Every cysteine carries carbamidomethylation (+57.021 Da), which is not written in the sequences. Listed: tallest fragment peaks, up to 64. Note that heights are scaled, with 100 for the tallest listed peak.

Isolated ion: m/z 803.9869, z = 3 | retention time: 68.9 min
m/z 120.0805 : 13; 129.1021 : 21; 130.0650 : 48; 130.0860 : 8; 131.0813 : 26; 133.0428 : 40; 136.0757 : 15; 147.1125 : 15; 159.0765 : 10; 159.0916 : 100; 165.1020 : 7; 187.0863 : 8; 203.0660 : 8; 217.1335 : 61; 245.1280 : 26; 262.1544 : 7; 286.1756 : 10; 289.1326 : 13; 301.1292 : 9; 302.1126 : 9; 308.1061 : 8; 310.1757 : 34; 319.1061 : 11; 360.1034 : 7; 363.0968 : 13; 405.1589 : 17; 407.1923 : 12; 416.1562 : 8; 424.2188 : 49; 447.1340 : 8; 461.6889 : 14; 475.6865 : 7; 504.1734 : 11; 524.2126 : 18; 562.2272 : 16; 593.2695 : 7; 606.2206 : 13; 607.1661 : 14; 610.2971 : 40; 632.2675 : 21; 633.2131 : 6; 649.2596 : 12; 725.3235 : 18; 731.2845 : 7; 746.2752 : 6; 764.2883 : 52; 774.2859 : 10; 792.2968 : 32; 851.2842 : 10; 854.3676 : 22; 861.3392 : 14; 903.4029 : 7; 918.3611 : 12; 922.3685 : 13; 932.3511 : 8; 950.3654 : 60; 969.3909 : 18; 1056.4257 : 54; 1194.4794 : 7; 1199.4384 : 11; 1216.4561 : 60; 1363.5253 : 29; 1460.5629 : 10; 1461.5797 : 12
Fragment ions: y1 +K (147.1125), y2 +Y (310.1757), y3 +N (424.2188), y4 +W (610.2971), y5 +D (725.3235), y6 +E (854.3676), y7 +D (969.3909), y8 +S (1056.4257), y9 +C (1216.4561), y10 +F (1363.5253), y11 +P (1460.5629), b2 +SA (159.0765), b3 +C (319.1061), b5 +KD (562.2272), b6 +S (649.2596), b7 +D (764.2883), b8 +W (950.3654), b8 2+ (475.6865), b9 2+ +P (524.2126), b10 +F (1194.4794), y1-H2O (129.1021), y1-NH3 (130.0860), y3-NH3 (407.1923), y4-NH3 (593.2695), y9-NH3 (1199.4384), b7-H2O (746.2752), b8-H2O (932.3511), a2 (131.0813), a8 (922.3685), int(DS) (203.0660), int(PF-CO) (217.1335), int(PF) (245.1280), int(CK) (289.1326), int(WN) (301.1292), int(DW) (302.1126), int(FC) (308.1061), int(DED) (360.1034), int(CSD) (363.0968), int(PFC) (405.1589), int(DWN) (416.1562), int(SDED) (447.1340), int(DSDW) (504.1734), imm F (120.0805), imm C(cam) (133.0428), imm Y (136.0757), imm W (159.0916)
Assignment: SACKDSDWPFCSDEDWNYK
Confidence: 0.99
Modified residues: only the fixed ones | Molecular formula: C104H140N26O37S2 | Theoretical neutral mass: 2408.9314 Da | Mass error: +3.1 ppm | Intensity explained: 80% | Species: Homo sapiens | Order not shown by the fragments: S1-A2, K4-D5

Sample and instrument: Sample: Homo sapiens. Experimental condition: clinical group: histologically normal; time: adult; material: gallbladder; extract: basic reversed-phase peptide fractionation; method: basic reversed-phase fractionation, LTQ Orbitrap Elite; fraction: 08. These are HCD spectra.